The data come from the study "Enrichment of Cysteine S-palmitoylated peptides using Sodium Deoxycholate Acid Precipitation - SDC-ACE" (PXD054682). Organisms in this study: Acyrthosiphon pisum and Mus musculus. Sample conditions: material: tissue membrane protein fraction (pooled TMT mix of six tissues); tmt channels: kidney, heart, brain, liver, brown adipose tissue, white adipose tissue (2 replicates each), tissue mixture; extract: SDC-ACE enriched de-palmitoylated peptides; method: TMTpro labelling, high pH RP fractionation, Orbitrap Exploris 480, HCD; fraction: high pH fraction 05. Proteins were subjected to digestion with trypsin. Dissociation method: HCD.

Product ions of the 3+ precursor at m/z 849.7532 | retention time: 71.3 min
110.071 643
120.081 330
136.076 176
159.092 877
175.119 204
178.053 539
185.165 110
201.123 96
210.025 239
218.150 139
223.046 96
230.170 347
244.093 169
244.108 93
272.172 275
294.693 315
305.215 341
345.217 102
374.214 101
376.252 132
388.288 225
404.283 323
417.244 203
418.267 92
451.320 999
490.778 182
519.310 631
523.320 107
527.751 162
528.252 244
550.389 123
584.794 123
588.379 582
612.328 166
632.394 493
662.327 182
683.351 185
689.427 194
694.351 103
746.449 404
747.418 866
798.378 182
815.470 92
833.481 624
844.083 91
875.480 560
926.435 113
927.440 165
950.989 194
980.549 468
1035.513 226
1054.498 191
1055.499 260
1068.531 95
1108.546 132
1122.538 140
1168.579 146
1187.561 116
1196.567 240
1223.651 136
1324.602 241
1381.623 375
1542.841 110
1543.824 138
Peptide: (tmtpro)-VDIDQC(cam)SSDGWFSGTHK(tmtpro) (prob. 99%)
Molecular formula: C98[13C]14H169N25[15N]4O36S | Mass error: +0.8 ppm | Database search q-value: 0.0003 | Protein's organism: Mus musculus | Order not shown by the fragments: S8-D9
Annotation:
110.071 643 immonium H
120.081 330 immonium F
136.076 176 unknown
159.092 877 immonium W
175.119 204 unknown
178.053 539 unknown
185.165 110 unknown
201.123 96 unknown
210.025 239 unknown
218.150 139 unknown
223.046 96 unknown
230.170 347 unknown
244.093 169 DQ internal
244.108 93 GW internal
272.172 275 unknown
294.693 315 y(2)++
305.215 341 cleaved tag
345.217 102 y(3)++
374.214 101 unknown
376.252 132 unknown
388.288 225 unknown
404.283 323 b(1)
417.244 203 y(5)++
418.267 92 unknown
451.320 999 y(1)
490.778 182 y(6)++
519.310 631 b(2)
523.320 107 unknown
527.751 162 unknown
528.252 244 unknown
550.389 123 unknown
584.794 123 unknown
588.379 582 y(2)
612.328 166 y(8)++
632.394 493 b(3)
662.327 182 unknown
683.351 185 unknown
689.427 194 y(3)
694.351 103 unknown
746.449 404 y(4)
747.418 866 b(4)
798.378 182 unknown
815.470 92 y(5)-H2O
833.481 624 y(5)
844.083 91 precursor-NH3+++
875.480 560 b(5)
926.435 113 unknown
927.440 165 unknown
950.989 194 unknown
980.549 468 y(6)
1035.513 226 b(6)
1054.498 191 unknown
1055.499 260 unknown
1068.531 95 unknown
1108.546 132 unknown
1122.538 140 b(7)
1168.579 146 unknown
1187.561 116 unknown
1196.567 240 unknown
1223.651 136 y(8)
1324.602 241 b(9)
1381.623 375 b(10)
1542.841 110 unknown
1543.824 138 unknown